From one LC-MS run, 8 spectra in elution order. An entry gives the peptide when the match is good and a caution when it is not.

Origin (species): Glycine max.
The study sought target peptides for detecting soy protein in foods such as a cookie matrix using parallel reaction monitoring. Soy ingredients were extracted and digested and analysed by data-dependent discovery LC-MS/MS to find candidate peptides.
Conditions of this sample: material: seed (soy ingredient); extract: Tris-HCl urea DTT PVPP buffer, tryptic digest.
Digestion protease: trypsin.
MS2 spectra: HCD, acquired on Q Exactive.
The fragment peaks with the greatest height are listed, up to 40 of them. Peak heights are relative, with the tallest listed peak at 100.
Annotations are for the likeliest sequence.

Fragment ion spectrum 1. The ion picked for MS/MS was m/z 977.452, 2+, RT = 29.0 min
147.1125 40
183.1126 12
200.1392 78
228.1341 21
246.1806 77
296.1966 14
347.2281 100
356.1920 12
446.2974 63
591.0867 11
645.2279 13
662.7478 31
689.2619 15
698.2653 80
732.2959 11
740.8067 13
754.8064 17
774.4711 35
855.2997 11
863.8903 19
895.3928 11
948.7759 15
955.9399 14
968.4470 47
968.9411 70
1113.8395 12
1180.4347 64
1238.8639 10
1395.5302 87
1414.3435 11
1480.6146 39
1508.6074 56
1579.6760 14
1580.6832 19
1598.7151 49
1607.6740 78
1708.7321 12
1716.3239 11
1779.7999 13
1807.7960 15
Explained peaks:
147.1125  y1 +K
246.1806  y2 +V
347.2281  y3 +T
446.2974  y4 +V
774.4711  y8
1598.7151  y15
863.8903  y16++ +Q
228.1341  b2 +NL
356.1920  b3 +Q
1180.4347  b10
1395.5302  b13 +SGA
1508.6074  b14 +I
1607.6740  b15 +V
1708.7321  b16 +T
1807.7960  b17 +V
200.1392  a2
1480.6146  a14
1579.6760  a15
1779.7999  a17
968.4470  parent-H2O++
968.9411  parent-NH3++
1580.6832  a15 13C
Interpretation: NLQGENEEEDSGAIVTVK and a sodium ion in place of a proton (+21.982 Da), position not fixed by the fragments [0.40]
Observed mass: 1952.889 Da

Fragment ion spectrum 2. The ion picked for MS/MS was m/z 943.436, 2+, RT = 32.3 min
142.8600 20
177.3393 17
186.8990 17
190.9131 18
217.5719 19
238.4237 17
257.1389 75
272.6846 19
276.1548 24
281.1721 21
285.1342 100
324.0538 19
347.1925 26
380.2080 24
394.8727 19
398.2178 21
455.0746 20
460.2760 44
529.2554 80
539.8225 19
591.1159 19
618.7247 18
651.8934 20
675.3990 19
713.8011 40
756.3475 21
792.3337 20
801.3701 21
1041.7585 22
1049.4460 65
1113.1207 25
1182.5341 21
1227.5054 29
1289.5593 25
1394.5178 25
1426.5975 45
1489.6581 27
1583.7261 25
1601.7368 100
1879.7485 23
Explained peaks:
276.1548  y2 +EK
347.1925  y3 +A
460.2760  y4 +I
1289.5593  y11
1601.7368  y14 +LAQ
801.3701  y14++
285.1342  b2 +HF
398.2178  b3 +L
1426.5975  b12
713.8011  b12++
1583.7261  y14-H2O
380.2080  b3-H2O
257.1389  a2
Interpretation: HFLAQSFNTNEDIAEK, carrying a sodium ion in place of a proton (+21.982 Da) at an undetermined site [0.40]
Observed mass: 1884.857 Da

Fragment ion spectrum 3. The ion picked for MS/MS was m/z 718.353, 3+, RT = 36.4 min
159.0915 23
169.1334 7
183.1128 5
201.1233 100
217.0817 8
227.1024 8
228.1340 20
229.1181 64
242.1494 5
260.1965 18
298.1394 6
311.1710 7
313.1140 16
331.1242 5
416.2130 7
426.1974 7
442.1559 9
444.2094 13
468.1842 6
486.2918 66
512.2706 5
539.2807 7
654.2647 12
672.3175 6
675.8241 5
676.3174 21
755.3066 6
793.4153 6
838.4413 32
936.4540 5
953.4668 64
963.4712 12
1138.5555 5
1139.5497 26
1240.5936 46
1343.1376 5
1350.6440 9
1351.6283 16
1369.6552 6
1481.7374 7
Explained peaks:
260.1965  y2 +LK
486.2918  y4 +PE
838.4413  y7 +SQH
953.4668  y8 +N[Deamidated]
1139.5497  y9 +W
1240.5936  y10 +T
1481.7374  y12 +IQ
229.1181  b2 +VE
672.3175  b7
1350.6440  y11-H2O
1351.6283  y11-NH3
675.8241  y11-H2O++
676.3174  y11-NH3++
298.1394  b3-H2O
201.1233  a2
217.0817  int ES
227.1024  int PE
228.1340  int GGL
242.1494  int IQ
313.1140  int N[Deamidated]SQ-H2O
331.1242  int N[Deamidated]SQ
468.1842  int N[Deamidated]SQH
159.0915  Imm-W
Interpretation: VESEGGLIQTWN[Deamidated]SQHPELK [0.90]
PTMs: deamidation on N12
Chemical formula: C94H145N25O33
Calculated mass: 2152.0437 Da
Bonds covered: 8 of 18
From protein: Glycinin G4 (GY4, P02858)
Observed mass: 2152.037 Da
Order not fixed by the main ion series: V1-E2, S3-L7, I8-Q9, S13-H15, P16-E17, L18-K19

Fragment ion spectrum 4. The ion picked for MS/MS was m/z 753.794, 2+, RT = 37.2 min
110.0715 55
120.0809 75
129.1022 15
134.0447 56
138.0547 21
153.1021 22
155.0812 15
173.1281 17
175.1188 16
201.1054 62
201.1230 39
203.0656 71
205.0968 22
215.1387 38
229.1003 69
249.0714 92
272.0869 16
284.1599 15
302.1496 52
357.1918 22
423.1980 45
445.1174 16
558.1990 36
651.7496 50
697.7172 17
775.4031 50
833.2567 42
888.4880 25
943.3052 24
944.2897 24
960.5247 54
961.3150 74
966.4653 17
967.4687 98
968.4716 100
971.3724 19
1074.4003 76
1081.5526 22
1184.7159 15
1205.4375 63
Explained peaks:
134.0447  y1 +D
445.1174  y4 +SSD[Cation:Na]
558.1990  y5 +L
833.2567  y7 +C[Carbamidomethyl]D
961.3150  y8 +Q
1074.4003  y9 +I
1205.4375  y10 +M
205.0968  b2 +FG
302.1496  b3 +P
943.3052  y8-H2O
944.2897  y8-NH3
120.0809  Imm-F
Interpretation: FGPMIQC[Carbamidomethyl]DLSSDD with a sodium ion in place of a proton (+21.982 Da); the site is not settled [0.90]
Observed mass: 1505.573 Da

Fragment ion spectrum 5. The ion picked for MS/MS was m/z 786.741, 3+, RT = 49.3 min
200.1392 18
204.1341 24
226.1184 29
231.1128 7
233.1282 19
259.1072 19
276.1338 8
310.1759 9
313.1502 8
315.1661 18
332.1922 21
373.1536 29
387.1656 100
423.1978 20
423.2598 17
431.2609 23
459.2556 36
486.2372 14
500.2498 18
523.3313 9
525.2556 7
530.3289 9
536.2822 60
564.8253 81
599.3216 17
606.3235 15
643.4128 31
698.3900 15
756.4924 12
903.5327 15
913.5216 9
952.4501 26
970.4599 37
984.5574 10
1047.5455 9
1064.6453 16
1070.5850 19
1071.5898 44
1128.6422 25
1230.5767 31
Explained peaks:
204.1341  y2 +GK
332.1922  y3 +Q
431.2609  y4 +V
530.3289  y5 +V
643.4128  y6 +I
756.4924  y7 +I
903.5327  y8 +M[Oxidation]
1128.6422  y10 +PQ
564.8253  y10++
423.1978  b4
536.2822  b5 +L
970.4599  b9
1230.5767  b11 +PY
315.1661  y3-NH3
1064.6453  y10-CH4SO
952.4501  b9-H2O
525.2556  b10-H2O++
226.1184  int PQ
373.1536  int PQM[Oxidation]
486.2372  int PYPQ
599.3216  int PQM[Oxidation]II
698.3900  int PQM[Oxidation]IIV
Interpretation: N[Deamidated]GLHLPSYSPYPQM[Oxidation]IIVVQGK [0.95]
PTMs: deamidation on N1 and oxidation on M14
Chemical formula: C108H168N26O31S
Calculated mass: 2357.2090 Da
Bonds covered: 11 of 20
From protein: Cupin type-1 domain-containing protein (GLYMA_13G123500, A0A0R0GMV1)
Observed mass: 2357.201 Da
Order not fixed by the main ion series: N1-H4, P6-S9, P10-Y11, P12-Q13, G20-K21

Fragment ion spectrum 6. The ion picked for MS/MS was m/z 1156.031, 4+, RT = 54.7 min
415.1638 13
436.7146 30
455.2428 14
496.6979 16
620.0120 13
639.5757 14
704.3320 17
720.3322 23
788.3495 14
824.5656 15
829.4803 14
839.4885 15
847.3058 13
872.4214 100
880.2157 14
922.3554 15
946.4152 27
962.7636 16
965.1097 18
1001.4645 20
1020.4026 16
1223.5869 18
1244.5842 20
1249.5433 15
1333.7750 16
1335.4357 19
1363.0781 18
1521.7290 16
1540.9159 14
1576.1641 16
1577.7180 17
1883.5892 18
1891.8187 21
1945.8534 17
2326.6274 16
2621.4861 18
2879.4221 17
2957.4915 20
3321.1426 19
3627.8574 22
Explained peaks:
872.4214  y7
436.7146  y7++
1001.4645  y8 +E
1577.7180  y13
1891.8187  y16 +PGC[Carbamidomethyl]
946.4152  y16++
720.3322  b6
1244.5842  b11
704.3320  b12++ +Y
Interpretation: RPSYTN[Deamidated]GPQEIYIQQGN[Deamidated]GIFGM[Oxidation]IFPGC[Carbamidomethyl]PSTYQEPQESQQR [0.50]; or RPSYTN[Deamidated]GPQEIYIQQGNGIFGM[Oxidation]IFPGC[Carbamidomethyl]PSTYQEPQESQQR with an M+1 precursor [0.05]
Observed mass: 4620.095 Da

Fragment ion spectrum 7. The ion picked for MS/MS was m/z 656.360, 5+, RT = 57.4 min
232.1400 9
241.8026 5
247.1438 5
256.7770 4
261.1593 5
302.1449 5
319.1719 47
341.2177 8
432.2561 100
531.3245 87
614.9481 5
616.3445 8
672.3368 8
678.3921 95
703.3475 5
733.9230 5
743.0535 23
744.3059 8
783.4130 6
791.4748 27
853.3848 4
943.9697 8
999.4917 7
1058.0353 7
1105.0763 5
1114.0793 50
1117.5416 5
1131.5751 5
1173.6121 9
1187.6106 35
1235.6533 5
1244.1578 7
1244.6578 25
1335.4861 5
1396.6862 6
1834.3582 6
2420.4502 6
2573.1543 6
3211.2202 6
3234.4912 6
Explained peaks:
232.1400  y2 +GR
319.1719  y3 +S
432.2561  y4 +L
531.3245  y5 +V
678.3921  y6 +F
791.4748  y7 +L
341.2177  b3 +IVQ
616.3445  b5 +FQ
1114.0793  b20++
743.0535  b20+++
1187.6106  b21++ +F
1244.1578  b22++ +L
302.1449  y3-NH3
1105.0763  b20-H2O++
247.1438  int FV
261.1593  int FL
Interpretation: IVQFQSKPN[Deamidated]TILLPHHADADFLLFVLSGR [0.65]
Observed mass: 3276.764 Da

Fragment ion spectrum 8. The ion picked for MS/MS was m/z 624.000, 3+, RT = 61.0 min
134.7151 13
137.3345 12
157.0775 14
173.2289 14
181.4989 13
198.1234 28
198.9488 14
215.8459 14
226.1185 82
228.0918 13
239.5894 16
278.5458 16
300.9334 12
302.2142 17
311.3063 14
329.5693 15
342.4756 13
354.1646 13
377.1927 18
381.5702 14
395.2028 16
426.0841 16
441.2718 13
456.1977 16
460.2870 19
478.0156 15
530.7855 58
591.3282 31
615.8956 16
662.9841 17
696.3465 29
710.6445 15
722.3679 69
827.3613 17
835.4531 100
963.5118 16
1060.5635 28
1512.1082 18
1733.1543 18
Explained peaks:
460.2870  y4
591.3282  y5 +M
722.3679  y6 +M
835.4531  y7 +L
963.5118  y8 +Q
1060.5635  y9 +P
530.7855  y9++
395.2028  b4
696.3465  b7 +PFG
377.1927  b4-H2O
198.1234  int PQ-CO
226.1185  int PQ
Interpretation: GHSLPFGIPQLMMALTR with an M+1 precursor [0.99]
PTMs: none
Chemical formula: C84H137N23O21S2
Calculated mass: 1867.9801 Da
Bonds covered: 8 of 16
Observed mass: 1868.978 Da (M+1 peak)
Order not fixed by the main ion series: G1-L4, P5-G7, A14-R17